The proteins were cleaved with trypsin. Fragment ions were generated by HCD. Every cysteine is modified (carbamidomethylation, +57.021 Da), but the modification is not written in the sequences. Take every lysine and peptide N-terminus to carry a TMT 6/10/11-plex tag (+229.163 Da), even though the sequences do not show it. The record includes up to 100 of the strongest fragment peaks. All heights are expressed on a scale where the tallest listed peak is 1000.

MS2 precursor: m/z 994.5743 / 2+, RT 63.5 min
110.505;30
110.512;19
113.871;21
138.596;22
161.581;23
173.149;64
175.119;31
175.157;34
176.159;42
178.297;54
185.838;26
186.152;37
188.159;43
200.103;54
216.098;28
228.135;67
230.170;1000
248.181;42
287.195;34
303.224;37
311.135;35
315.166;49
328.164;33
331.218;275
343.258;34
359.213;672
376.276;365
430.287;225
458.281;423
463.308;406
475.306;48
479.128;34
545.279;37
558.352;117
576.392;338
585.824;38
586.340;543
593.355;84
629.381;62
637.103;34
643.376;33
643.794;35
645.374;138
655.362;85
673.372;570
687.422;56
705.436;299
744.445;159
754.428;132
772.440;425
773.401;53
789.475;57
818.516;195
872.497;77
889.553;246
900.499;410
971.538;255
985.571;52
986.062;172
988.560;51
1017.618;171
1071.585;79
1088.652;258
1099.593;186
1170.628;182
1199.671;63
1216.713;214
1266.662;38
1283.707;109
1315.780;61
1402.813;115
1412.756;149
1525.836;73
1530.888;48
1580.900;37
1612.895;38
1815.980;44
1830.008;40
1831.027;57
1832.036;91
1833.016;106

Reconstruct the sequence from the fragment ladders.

In neutral form, the 2+ precursor at m/z 994.5743 has a mass of 1987.134 Da.

The y ladder begins at 19.018 (water plus a proton) and is read from the C-terminus:
y1 376.276: +357.258 = K(+229.16)
y2 463.308: +87.032 = S
y3 576.392: +113.084 = L/I
y4 705.436: +129.044 = E
y5 818.516: +113.080 = L/I
y6 889.553: +71.037 = A
y7 1017.618: +128.065 = Q
y8 1088.652: +71.034 = A
y9 1216.713: +128.061 = Q
y10 1315.780: +99.067 = V
y11 1402.813: +87.033 = S
From the final y ion to the full peptide (MH+): 585.33 = a gap that this step does not resolve

b series, N-terminal residue first, counted from a proton (1.007):
b1 359.213: +358.206 = E with the terminal +229.16
b2 458.281: +99.068 = V
b3 586.340: +128.059 = Q
b4 673.372: +87.032 = S
b5 772.440: +99.068 = V
b6 900.499: +128.059 = Q
b7 971.538: +71.039 = A
b8 1099.593: +128.055 = Q
b9 1170.628: +71.035 = A
b10 1283.707: +113.079 = L/I
b11 1412.756: +129.049 = E
b12 1525.836: +113.080 = L/I
Final b -> MH+ less water: 444.29 = perhaps K(+229.16) + S (order unknown)

Record: peptide EVQSVQAQALELSK, matched; mass 1987.136 Da, calculated. The mass differences alone cannot distinguish L from I.

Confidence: confident
Assigned peaks: cleaved tag = 230.170; b1 = 359.213; b4 = 673.372; b3 = 586.340; b5 = 772.440; b2 = 458.281; b6 = 900.499; y2 = 463.308; y1 = 376.276; y3 = 576.392; y4 = 705.436; a1 = 331.218; y8 = 1088.652; b7 = 971.538; y6 = 889.553; a2 = 430.287; y9 = 1216.713; y5 = 818.516; b8 = 1099.593; b9 = 1170.628; precursor-NH3++ = 986.062; y7 = 1017.618; a5 = 744.445; b11 = 1412.756; a4 = 645.374; b5-H2O = 754.428; y11 = 1402.813; b10 = 1283.707; b4-H2O = 655.362; b12 = 1525.836; internal-VQ = 228.135; y10 = 1315.780; y4-H2O = 687.422; internal-QA = 200.103; precursor-H2O++ = 985.571; internal-VQS = 315.166; internal-QAQ = 328.164; internal-QS = 216.098